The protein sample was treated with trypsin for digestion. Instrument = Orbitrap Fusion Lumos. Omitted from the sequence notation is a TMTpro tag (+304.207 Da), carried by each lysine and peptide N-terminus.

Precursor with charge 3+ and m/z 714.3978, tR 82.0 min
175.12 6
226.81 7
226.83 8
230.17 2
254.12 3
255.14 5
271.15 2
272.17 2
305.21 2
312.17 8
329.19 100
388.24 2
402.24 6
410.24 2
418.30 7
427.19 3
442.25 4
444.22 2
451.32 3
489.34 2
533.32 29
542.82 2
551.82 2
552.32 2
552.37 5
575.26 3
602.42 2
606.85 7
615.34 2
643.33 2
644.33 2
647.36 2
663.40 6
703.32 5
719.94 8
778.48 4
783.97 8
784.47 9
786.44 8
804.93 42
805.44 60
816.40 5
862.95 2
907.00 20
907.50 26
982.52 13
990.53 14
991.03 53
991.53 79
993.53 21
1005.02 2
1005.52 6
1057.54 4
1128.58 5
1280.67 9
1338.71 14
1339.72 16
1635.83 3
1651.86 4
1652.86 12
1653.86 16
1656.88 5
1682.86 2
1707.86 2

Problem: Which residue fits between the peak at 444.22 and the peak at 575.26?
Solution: Gap of 131.04 observed, consistent with residue mass 131.04 for methionine (M).

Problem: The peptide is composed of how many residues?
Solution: Its length is 16 residues.

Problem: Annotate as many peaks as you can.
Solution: y1 175.12, y2-NH3 255.14, internal NR 271.15, y2 272.17, tag ion 305.21, y3-NH3 312.17, y3 329.19, b4++ 402.24, internal PLAQ 410.24, b1 418.30, y4-NH3 427.19, b5-NH3++ 442.25, y4 444.22, b2 533.32, b7++ 542.82, y5 575.26, b8++ 606.85, b3 647.36, b9++ 663.40, y6 703.32, b10++ 719.94, b11++ 783.97, b11++ isotope 784.47, b4-NH3 786.44, y14++ 804.93, y14++ isotope 805.44, y7 816.40, b13++ 907.00, b13++ isotope 907.50, y9 1057.54, y10 1128.58, y12 1338.71, y12 isotope 1339.72

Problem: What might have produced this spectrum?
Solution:
1. LDNRPLAQLLQMDGPR | 0.99

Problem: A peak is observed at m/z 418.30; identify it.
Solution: The signal at m/z 418.30 is annotated b1: the first residue (L), charge 1+.

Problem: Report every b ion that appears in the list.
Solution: b1, b2, b3, b4, b7, b8, b9, b10, b11 and b13.

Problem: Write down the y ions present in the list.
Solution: y1, y2, y3, y4, y5, y6, y7, y9, y10, y12 and y14.

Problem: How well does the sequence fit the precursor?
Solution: Calculated m/z 714.3989 implies an error of -1.5 ppm.